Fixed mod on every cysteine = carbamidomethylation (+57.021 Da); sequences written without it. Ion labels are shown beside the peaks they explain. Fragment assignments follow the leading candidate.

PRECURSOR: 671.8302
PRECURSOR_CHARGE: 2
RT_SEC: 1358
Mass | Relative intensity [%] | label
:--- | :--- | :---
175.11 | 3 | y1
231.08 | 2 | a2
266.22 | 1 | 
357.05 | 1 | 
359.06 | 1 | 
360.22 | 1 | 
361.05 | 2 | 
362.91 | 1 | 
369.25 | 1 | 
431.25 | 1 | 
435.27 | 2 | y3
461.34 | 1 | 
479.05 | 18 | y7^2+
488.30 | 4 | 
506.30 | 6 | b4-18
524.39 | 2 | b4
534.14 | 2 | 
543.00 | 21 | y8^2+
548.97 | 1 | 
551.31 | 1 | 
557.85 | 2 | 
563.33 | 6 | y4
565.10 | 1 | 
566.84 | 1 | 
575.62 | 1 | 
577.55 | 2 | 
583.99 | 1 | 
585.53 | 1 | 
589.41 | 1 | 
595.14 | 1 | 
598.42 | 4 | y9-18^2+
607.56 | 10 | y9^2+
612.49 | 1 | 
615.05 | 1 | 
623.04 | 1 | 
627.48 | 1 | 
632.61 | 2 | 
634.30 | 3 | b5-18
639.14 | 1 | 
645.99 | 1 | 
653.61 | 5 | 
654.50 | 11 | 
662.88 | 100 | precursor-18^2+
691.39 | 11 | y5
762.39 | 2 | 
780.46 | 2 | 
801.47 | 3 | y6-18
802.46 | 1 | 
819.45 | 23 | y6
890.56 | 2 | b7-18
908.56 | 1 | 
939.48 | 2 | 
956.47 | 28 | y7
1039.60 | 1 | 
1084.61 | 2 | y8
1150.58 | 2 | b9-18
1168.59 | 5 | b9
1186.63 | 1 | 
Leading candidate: EEKHQKQMER
Posterior probability: 0.99
Calculated mass: 1341.6459 Da | Bonds covered: 8 of 9 | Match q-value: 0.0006 | Protein: Moesin (MSN, A0ABM5EVX4) | Protein positions: 311-320 | Organism: Pogona vitticeps | Observed mass: 1341.646 Da | Order taken from the database: M8-E9

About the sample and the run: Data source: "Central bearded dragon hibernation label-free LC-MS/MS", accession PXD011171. The sample derives from Pogona vitticeps. Proteins were digested with trypsin. Spectra from Orbitrap Fusion Lumos. Expect fragment mass errors of up to 0.5 m/z.